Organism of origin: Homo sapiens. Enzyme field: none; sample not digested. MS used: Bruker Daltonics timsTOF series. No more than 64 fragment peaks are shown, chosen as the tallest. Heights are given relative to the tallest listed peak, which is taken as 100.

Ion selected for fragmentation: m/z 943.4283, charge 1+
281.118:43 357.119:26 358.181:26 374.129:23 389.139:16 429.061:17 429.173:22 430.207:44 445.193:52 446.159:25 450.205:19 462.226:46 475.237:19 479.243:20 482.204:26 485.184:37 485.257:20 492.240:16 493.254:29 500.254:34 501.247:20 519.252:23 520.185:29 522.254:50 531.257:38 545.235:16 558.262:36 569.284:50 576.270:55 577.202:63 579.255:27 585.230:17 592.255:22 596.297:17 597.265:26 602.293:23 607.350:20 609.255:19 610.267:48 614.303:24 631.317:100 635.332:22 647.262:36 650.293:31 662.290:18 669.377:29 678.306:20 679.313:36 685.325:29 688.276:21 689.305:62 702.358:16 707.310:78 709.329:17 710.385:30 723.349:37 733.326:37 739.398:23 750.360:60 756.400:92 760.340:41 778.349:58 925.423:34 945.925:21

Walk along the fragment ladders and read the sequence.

Precursor: m/z 943.4283; charge: 1+; neutral mass: 942.421 Da.

Starting from water plus a proton (19.018), the y series reads from the C-terminus:
y ion 482.204: +463.186 = residues not identified by this step
y ion 610.267: +128.063 = Q
y ion 723.349: +113.082 = L/I
From the last y ion to the intact peptide (MH+): 220.08 = a gap consistent with G + Y

The b ladder begins at 1.007 (a proton) and is read from the N-terminus:
b ion 462.226: +461.219 = residues not identified by this step
b ion 519.252: +57.026 = G
b ion 576.270: +57.018 = G
b ion 707.310: +131.040 = M
b ion 778.349: +71.039 = A
From the last b ion up to MH+ less water: 147.07 = F

Sequence with mass gaps: [gap 220.08]LQGGMAF. Leu and Ile weigh the same, so both are written L.

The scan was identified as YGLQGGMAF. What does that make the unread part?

220.08 Da is YG, whose residues add up to 220.085.
Total: 942.427 Da calculated, 942.421 Da from the precursor.

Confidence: 99%
Fragment assignments: 445.19 (b4-NH3), 462.23 (b4), 482.20 (y5), 501.25 (b5-H2O), 519.25 (b5), 558.26 (b6-H2O), 576.27 (b6), 610.27 (y6), 679.31 (a7), 689.31 (b7-H2O), 707.31 (b7), 723.35 (y7), 750.36 (a8), 760.34 (b8-H2O), 778.35 (b8), 925.42 (precursor-H2O)